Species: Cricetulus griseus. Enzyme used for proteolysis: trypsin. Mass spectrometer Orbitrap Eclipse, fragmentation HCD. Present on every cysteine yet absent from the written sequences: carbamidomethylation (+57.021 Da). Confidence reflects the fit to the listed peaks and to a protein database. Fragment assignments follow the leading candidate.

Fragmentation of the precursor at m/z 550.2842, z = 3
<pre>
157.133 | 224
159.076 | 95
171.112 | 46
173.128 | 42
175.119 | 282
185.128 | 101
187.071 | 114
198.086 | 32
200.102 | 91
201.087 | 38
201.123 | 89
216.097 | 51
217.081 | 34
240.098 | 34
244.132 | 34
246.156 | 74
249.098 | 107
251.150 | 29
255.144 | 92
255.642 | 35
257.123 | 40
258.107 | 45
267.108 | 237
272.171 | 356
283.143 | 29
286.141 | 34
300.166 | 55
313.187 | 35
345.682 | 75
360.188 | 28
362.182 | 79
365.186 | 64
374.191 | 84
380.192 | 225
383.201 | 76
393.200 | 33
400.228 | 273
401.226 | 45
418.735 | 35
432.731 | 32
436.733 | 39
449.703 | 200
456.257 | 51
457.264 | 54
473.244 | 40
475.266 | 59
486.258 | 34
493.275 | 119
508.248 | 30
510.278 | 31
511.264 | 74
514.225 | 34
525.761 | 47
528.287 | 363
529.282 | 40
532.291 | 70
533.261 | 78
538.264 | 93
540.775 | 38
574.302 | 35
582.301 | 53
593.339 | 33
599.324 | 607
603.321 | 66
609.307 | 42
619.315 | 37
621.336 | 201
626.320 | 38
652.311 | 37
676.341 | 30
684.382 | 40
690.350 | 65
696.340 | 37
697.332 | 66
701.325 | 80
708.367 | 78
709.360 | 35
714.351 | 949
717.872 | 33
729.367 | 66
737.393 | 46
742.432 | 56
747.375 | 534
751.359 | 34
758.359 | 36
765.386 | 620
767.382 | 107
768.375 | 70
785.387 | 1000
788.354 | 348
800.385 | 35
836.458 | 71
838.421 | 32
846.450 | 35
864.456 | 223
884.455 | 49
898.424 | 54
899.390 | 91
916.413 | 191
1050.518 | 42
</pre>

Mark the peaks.
785.39 y7; 714.35 y6; 765.39 b8; 599.32 y5; 747.38 b8-H2O; 528.29 y4; 272.17 y2; 175.12 y1; 400.23 y3; 267.11 b2; 380.19 b3; 864.46 b9; 621.34 b6; 493.28 b4; 187.07 int(AD); 249.10 b2-H2O; 767.38 y7-H2O; 159.08 int(AS); 255.14 y2-NH3; 200.10 int(AQ); 374.19 b8-H2O(2+); 362.18 b3-H2O; 708.37 b7; 383.20 b8(2+); 345.68 b7-H2O(2+); 511.26 y4-NH3; 836.46 a9; 532.29 b5-H2O; 603.32 b6-H2O; 690.35 b7-H2O; 475.27 b4-H2O; 300.17 y5(2+); 582.30 y5-NH3; 216.10 int(GAS); 884.46 y8; 525.76 b11(2+); 737.39 a8; 171.11 int(LG); 258.11 int(ADA); 1050.52 b11; 257.12 int(QQ); 626.32 y13-H2O(2+); 696.34 y6-H2O; 846.45 b9-H2O; 286.14 int(VAD); 393.20 y7(2+); 593.34 a6; 432.73 b9(2+); 198.09 int(GAS-H2O); 510.28 y4-H2O; 251.15 int(HI)

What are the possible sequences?
EHILGASGVADAQQPR
How sure: 0.99
Probable second peptide in the scan: ALQSYYEAR, charge 2, m/z 550.77; its peaks: 185.13 b2; 246.16 y2; 313.19 b3; 538.26 y4; 701.33 y5; 788.35 y6; 916.41 y7